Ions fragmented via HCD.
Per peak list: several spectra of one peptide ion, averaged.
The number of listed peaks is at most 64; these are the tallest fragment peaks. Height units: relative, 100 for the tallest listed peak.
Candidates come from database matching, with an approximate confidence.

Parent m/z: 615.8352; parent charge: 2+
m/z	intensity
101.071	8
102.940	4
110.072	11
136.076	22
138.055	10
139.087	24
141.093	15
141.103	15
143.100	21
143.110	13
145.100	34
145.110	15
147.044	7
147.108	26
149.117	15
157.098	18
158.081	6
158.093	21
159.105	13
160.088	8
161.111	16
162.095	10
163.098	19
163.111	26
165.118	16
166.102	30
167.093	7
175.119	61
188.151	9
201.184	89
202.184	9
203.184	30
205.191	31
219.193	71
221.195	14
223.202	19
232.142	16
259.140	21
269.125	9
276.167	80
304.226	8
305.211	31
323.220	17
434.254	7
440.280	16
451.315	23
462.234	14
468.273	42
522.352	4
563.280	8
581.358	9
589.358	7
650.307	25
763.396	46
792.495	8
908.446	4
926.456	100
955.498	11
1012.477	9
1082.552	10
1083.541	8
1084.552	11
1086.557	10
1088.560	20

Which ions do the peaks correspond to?
175.119: y1 +R | 276.167: y2 +T | 462.234: y4 +GE | 563.280: y5 +T | 650.307: y6 +S | 763.396: y7 +L | 468.273: b1 +(+304.21)-Y | 581.358: b2 +L | 955.498: b6 | 158.093: y1-NH3 | 259.140: y2-NH3 | 440.280: a1 | 136.076: imm. Y | 305.211: intact tag

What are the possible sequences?
(+304.21)-YLSTGETR
Match confidence: near certain